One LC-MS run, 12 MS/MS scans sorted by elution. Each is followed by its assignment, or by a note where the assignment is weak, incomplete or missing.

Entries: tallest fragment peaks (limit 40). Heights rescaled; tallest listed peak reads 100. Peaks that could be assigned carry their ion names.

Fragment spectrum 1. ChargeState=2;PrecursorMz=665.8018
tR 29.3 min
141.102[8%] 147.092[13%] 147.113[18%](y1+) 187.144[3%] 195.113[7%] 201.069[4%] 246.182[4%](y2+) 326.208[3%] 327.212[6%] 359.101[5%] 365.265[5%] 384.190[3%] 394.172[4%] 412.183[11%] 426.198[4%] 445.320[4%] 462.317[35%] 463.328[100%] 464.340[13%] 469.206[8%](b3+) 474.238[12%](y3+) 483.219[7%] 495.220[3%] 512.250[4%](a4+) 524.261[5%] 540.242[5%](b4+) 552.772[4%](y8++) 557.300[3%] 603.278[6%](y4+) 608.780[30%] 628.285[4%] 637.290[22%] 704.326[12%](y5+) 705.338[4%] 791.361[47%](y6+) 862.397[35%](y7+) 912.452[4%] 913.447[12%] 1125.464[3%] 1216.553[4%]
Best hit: [-17.0265]-QDK[+114.0429]ASTEC[+125.0477]VK 90%
Precursor neutral mass: 1329.589 Da

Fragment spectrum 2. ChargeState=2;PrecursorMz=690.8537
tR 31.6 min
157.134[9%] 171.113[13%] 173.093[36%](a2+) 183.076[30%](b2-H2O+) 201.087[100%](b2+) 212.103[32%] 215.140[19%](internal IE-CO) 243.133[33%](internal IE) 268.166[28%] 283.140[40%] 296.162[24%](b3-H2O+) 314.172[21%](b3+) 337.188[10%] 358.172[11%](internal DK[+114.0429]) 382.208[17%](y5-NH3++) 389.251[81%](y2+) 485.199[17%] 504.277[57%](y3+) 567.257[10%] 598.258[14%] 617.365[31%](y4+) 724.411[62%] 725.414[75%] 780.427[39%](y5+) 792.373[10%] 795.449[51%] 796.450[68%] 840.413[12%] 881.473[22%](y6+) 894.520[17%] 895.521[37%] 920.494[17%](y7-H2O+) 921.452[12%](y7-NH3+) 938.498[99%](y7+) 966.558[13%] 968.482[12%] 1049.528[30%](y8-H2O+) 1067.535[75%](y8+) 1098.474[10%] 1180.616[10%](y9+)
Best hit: EAIEGTYIDK[+114.0429]K 80%; EAIEGTYIDKK[+114.0429] 20%
Precursor neutral mass: 1379.693 Da

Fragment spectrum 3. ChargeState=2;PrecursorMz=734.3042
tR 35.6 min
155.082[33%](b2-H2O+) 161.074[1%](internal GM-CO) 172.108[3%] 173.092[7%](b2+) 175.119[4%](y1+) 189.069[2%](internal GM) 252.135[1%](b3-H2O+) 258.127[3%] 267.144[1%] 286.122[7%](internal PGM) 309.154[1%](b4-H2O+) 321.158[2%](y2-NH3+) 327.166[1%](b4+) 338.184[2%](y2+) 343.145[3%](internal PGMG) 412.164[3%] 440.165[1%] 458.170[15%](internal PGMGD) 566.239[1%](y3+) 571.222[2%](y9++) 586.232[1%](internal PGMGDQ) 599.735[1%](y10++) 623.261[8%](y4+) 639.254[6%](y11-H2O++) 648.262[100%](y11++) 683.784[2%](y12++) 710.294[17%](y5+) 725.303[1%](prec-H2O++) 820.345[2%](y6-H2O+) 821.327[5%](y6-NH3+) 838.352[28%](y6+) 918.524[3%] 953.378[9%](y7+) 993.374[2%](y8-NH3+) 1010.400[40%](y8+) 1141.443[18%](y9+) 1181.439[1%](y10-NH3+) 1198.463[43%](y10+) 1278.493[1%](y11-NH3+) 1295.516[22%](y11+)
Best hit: TAPGMGDQSGC[+125.0477]YR 90%
Precursor neutral mass: 1466.594 Da

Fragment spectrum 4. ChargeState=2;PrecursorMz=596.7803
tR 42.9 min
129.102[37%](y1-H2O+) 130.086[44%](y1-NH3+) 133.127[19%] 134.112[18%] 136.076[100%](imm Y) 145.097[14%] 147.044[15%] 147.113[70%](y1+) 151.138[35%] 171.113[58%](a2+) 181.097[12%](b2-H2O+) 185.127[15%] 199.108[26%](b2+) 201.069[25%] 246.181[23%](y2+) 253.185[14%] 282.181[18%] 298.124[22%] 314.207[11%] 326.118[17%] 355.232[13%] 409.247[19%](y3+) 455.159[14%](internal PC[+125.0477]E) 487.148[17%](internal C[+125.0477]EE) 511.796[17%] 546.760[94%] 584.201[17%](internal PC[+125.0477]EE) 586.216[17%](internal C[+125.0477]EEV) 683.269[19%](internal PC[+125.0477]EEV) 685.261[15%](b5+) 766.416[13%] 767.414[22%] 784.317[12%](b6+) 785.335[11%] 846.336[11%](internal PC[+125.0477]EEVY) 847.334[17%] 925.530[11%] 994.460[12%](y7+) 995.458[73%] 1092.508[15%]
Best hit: TPC[+125.0477]EEVYVK 90%
Precursor neutral mass: 1191.546 Da

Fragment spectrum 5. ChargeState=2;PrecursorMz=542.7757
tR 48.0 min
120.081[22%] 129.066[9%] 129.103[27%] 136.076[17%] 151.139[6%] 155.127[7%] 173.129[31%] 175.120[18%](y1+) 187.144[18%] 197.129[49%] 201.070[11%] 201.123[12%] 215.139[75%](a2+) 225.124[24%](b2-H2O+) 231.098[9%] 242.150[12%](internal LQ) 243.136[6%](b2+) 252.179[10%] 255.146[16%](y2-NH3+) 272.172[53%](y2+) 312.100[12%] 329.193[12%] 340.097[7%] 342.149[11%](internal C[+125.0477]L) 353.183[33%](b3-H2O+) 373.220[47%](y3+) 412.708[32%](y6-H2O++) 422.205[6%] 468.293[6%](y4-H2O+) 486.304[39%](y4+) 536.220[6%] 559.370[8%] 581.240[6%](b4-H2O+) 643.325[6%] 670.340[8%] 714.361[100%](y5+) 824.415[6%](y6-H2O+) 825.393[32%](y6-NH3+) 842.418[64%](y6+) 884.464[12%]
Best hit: ELQC[+125.0477]LTPR 90%
Precursor neutral mass: 1083.537 Da

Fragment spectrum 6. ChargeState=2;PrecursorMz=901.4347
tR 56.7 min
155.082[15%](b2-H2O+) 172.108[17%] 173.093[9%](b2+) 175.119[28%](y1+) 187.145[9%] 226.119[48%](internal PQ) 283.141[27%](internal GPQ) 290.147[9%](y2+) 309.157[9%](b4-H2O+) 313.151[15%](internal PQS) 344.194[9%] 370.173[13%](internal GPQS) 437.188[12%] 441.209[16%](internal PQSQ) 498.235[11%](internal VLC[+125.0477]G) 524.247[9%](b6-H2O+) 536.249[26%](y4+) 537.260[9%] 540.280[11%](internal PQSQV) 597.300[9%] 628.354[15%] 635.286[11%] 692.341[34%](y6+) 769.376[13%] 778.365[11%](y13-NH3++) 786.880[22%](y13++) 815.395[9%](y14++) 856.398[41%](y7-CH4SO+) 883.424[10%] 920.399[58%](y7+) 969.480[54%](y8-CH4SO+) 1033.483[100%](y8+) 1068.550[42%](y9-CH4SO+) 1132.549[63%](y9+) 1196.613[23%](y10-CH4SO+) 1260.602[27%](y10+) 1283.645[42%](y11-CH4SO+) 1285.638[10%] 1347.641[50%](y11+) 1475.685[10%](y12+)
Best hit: TAGPQSQVLC[+125.0477]GVVM[+15.9949]DR 90%
Precursor neutral mass: 1800.855 Da

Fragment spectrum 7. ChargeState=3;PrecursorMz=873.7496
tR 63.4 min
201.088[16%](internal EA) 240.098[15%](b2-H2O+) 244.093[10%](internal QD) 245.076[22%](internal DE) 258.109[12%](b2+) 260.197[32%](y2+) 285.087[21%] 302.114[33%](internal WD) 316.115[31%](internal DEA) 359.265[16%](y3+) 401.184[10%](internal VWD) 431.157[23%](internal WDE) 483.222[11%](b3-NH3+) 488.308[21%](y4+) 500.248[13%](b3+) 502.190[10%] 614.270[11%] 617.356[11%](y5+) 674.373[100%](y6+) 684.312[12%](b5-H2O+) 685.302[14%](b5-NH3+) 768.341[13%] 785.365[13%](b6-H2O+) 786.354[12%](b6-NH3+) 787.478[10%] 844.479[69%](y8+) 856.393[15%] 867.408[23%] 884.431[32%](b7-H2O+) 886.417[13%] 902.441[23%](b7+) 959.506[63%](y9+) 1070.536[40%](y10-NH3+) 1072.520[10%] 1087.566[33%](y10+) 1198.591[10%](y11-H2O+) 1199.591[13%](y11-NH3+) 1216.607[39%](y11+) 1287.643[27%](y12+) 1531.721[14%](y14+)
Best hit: QEK[+114.0429]MATVWDEAEQDGIGEEVLK 99%
Cleavages seen: 14 of 21
Precursor neutral mass: 2618.227 Da
Residues whose order the peaks leave open: Q1-E2, M4-V7, D9-E10, G15-I16, L21-K22

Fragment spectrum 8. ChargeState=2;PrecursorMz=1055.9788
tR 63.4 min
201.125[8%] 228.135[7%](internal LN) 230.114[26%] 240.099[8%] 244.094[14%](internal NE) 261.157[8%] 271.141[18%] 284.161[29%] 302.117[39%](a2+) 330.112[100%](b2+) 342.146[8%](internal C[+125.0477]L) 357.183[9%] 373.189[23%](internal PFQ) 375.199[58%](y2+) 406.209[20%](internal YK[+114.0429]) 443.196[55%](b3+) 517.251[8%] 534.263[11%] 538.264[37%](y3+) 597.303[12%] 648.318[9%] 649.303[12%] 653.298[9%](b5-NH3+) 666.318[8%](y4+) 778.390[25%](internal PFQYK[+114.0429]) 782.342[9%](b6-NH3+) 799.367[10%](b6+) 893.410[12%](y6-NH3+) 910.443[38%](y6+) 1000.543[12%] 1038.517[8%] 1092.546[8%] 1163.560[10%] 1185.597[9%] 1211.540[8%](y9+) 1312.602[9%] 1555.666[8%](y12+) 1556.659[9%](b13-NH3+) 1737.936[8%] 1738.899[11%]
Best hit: TC[+125.0477]LLNETGDEPFQYK[+114.0429]N 90%
Precursor neutral mass: 2109.943 Da

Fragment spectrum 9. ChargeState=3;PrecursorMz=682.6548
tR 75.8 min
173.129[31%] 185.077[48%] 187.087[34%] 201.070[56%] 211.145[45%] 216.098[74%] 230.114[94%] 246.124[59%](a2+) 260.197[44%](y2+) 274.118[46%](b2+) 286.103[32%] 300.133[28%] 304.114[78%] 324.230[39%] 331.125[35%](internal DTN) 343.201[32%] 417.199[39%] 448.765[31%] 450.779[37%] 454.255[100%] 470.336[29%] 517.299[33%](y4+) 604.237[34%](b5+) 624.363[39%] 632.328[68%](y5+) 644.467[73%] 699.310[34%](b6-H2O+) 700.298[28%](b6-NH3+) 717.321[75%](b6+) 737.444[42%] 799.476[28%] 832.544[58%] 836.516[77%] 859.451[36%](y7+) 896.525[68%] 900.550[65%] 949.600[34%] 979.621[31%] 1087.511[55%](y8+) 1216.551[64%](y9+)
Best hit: SWDTNLIEC[+125.0477]NLDQELK 90%
Precursor neutral mass: 2044.943 Da

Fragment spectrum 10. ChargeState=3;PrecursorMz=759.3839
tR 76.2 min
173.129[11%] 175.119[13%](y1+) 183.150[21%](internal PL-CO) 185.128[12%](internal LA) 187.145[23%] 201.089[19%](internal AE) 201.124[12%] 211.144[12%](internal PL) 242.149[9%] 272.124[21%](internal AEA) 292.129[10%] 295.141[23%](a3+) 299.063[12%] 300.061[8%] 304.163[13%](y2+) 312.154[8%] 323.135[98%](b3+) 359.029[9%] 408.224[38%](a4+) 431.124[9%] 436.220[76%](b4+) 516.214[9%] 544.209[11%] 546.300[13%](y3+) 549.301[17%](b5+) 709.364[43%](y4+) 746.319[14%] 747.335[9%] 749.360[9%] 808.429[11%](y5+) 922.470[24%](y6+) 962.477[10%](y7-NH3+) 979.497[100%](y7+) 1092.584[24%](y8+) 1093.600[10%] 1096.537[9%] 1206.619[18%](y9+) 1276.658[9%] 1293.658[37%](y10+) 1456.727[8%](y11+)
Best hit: [-17.0265]-QNPLLAEAYSNLGNVYK[+114.0429]ER 99%
Cleavages seen: 14 of 18
Precursor neutral mass: 2275.130 Da
Residues whose order the peaks leave open: Q1-P3, A6-A8

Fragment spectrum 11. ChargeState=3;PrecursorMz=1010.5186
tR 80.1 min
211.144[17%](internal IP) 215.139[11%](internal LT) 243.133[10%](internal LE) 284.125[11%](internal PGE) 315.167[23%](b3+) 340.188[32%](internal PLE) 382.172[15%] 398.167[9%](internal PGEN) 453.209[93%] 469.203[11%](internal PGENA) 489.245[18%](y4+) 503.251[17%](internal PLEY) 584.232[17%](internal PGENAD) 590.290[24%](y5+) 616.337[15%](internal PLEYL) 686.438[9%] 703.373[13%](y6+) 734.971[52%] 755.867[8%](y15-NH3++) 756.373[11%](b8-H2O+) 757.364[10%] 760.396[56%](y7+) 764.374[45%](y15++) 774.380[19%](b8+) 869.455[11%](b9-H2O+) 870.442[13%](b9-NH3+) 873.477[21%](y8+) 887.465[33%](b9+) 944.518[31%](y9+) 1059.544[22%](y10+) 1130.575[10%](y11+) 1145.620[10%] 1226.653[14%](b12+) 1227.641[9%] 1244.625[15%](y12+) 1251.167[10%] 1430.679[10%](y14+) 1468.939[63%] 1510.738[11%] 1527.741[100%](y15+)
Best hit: SNLVGM[+15.9949]GVIPLEYLPGENADALGLTGQER 99%
Cleavages seen: 15 of 28
Precursor neutral mass: 3028.534 Da
Residues whose order the peaks leave open: S1-L3, V4-V8, P10-E12, Y13-L14, G16-E17, G26-R29

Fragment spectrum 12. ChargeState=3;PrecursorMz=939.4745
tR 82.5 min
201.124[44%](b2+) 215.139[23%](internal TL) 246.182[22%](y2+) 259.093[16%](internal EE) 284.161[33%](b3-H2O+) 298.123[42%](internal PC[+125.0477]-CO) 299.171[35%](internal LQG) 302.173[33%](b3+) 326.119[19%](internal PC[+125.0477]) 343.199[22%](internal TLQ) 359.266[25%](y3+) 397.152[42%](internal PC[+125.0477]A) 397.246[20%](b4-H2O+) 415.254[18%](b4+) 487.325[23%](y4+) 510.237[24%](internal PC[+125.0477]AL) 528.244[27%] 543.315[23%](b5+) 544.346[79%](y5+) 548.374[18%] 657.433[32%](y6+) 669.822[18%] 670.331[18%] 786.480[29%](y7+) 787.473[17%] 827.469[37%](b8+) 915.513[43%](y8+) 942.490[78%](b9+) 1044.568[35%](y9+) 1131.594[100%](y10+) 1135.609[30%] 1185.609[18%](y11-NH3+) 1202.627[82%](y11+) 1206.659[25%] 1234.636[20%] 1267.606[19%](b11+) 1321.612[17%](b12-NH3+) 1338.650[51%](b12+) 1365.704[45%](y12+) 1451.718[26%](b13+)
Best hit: TVTLQGNLDPC[+125.0477]ALYASEEEIGQLVK 90%
Precursor neutral mass: 2815.402 Da

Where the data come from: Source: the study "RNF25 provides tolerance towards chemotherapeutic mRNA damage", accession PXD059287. organism=Homo sapiens. SILAC HAP1 lysates (RIPA, 500 mM NaCl, sonication) pooled 1:1:1, acetone precipitated, trypsin digested; diGly antibody or TiO2 enrichment, SCX fractionation, StageTips; nanoLC C18 55 cm, DDA top15 HCD on Orbitrap. Sample details: strain: HAP1; material: cells; dose: 5 µM; time: 4 hours; extract: diGly (ubiquitin remnant) peptide enrichment. Protein digestion was performed with trypsin. Mass spectrometer Q Exactive Plus, fragmentation HCD.